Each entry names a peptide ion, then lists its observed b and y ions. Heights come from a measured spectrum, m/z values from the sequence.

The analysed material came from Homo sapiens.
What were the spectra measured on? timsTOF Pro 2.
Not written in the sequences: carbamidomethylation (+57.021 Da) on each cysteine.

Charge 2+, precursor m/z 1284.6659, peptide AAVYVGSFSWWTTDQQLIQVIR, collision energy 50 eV
242.150 61 (b3), 387.271 20 (y3)
405.213 19 (b4), 504.282 100 (b5)
515.330 80 (y4), 561.303 17 (b6)
628.414 61 (y5), 648.335 17 (b7)
795.404 37 (b8), 869.557 56 (y7)
1213.690 41 (y10), 1254.594 59 (b11)
1314.738 56 (y11), 1500.817 39 (y12)

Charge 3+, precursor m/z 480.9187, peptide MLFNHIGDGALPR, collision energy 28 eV
468.257 100 (y9²⁺), 513.314 78 (y5)
585.292 10 (b11²⁺), 598.812 20 (y11²⁺)
628.341 33 (y6), 643.302 10 (b5)
685.363 77 (y7), 798.447 20 (y8)
935.506 21 (y9), 1049.549 22 (y10)

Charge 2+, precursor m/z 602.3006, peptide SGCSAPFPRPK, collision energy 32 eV
305.091 41 (b3), 463.161 32 (b5)
497.319 79 (y4), 644.388 28 (y5)
707.282 42 (b7), 741.441 100 (y6)
812.478 8 (y7), 899.510 30 (y8)

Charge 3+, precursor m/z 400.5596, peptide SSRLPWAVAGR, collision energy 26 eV
303.178 67 (y3), 331.172 20 (b3)
399.716 48 (b7²⁺), 402.246 75 (y4)
444.257 51 (b4), 473.283 100 (y5)
541.309 10 (b5), 659.362 33 (y6)
727.389 23 (b6), 798.426 8 (b7)

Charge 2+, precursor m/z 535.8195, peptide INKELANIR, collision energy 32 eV
288.203 39 (y2), 356.229 89 (b3)
473.283 52 (y4), 586.367 100 (y5)
598.356 34 (b5), 715.410 70 (y6)
843.505 31 (y7), 957.548 17 (y8)

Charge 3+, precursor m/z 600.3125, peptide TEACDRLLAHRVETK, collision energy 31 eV
385.219 67 (y6²⁺), 611.873 15 (y10²⁺)
632.373 32 (y5), 669.386 19 (y11²⁺)
733.293 19 (b6), 749.401 74 (y12²⁺)
769.432 82 (y6), 776.388 62 (b13²⁺)
784.920 100 (y13²⁺), 840.469 54 (y7)
849.441 65 (y14²⁺), 959.461 15 (b8)
1030.499 18 (b9)

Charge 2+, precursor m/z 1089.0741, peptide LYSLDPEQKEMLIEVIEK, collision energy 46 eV
276.155 57 (y2), 488.308 100 (y4)
592.298 32 (b5), 617.350 15 (y5)
946.452 15 (b8), 1103.602 68 (y9)

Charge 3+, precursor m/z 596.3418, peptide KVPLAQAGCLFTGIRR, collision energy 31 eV
228.171 68 (b2), 509.345 40 (b5)
540.293 35 (y9²⁺), 639.840 27 (y11²⁺)
675.359 100 (y12²⁺), 731.901 67 (y13²⁺)
749.442 48 (y6), 780.427 24 (y14²⁺)
829.962 40 (y15²⁺), 1079.578 48 (y9)
1150.615 24 (y10)

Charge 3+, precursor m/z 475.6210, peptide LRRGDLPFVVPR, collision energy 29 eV
242.161 78 (b4²⁺), 272.172 44 (y2)
299.675 100 (b5²⁺), 356.217 44 (b6²⁺)
357.719 47 (y6²⁺), 371.240 55 (y3)
404.743 63 (b7²⁺), 426.294 33 (b3)
470.309 59 (y4), 471.774 19 (y8²⁺)
478.277 68 (b8²⁺), 483.315 41 (b4)
527.811 69 (b9²⁺), 578.335 39 (y10²⁺)
598.342 41 (b5), 617.377 65 (y5)
711.426 17 (b6), 714.430 51 (y6)
827.514 36 (y7), 955.547 33 (b8)
1054.616 8 (b9)

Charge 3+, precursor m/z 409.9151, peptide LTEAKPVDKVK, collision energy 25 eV
246.181 30 (y2), 343.216 46 (y6²⁺)
407.263 47 (y7²⁺), 489.303 31 (y4)
507.303 10 (y9²⁺), 541.316 58 (b10²⁺)
557.827 48 (y10²⁺), 588.372 28 (y5)
640.366 48 (b6), 685.424 100 (y6)
813.519 11 (y7), 884.556 30 (y8)

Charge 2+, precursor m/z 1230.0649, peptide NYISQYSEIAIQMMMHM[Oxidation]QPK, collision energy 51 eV
278.114 36 (b2), 391.198 54 (b3)
606.288 49 (b5), 769.352 100 (b6)
985.426 61 (b8), 1049.440 76 (y8)
1361.620 36 (y11), 1541.730 17 (b13)

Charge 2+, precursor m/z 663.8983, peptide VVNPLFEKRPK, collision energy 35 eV
313.187 78 (b3), 400.267 36 (y3)
528.362 80 (y4), 657.404 24 (y5)
670.392 98 (b6), 804.473 100 (y6)
917.557 49 (y7), 927.530 40 (b8)
1014.609 65 (y8), 1128.652 20 (y9)